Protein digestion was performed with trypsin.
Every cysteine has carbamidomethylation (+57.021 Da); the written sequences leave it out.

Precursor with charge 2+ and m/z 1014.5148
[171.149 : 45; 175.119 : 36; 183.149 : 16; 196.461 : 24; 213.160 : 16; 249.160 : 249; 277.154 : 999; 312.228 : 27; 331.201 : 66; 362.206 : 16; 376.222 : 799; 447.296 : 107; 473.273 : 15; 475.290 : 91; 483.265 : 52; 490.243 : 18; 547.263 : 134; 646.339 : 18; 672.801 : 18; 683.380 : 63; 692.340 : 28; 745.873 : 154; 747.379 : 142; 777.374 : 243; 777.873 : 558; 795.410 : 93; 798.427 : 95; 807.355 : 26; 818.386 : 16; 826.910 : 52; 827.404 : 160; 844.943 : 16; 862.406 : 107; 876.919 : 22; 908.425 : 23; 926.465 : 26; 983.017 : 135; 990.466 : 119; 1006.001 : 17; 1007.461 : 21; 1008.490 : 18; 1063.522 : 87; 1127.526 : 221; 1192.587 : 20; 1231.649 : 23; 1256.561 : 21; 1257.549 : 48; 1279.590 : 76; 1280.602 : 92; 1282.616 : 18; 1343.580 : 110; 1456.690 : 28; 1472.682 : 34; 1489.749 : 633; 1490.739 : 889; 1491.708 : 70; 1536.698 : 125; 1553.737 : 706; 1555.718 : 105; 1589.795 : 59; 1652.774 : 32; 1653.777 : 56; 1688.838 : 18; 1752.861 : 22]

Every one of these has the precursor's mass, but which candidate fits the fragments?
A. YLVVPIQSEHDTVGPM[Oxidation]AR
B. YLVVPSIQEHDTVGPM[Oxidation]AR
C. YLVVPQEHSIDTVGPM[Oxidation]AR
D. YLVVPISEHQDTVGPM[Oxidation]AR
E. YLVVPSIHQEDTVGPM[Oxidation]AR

Candidate D.

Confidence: 99%
Fragment matches: 175.119 y1, 213.160 int(LV), 249.160 a2, 277.154 b2, 312.228 int(LVV), 376.222 b3, 447.296 a4, 475.290 b4, 483.265 y5-CH4SO, 490.243 y4, 547.263 y5, 646.339 y6, 683.380 y7-CH4SO, 692.340 int(PISEHQ), 747.379 y7, 777.374 y14++, 818.386 y15-NH3++, 826.910 y15++, 862.406 y8, 926.465 y9-CH4SO, 990.466 y9, 1006.001 precursor-NH3++, 1063.522 y10-CH4SO, 1127.526 y10, 1256.561 y11, 1343.580 y12, 1456.690 y13, 1536.698 y14-NH3, 1553.737 y14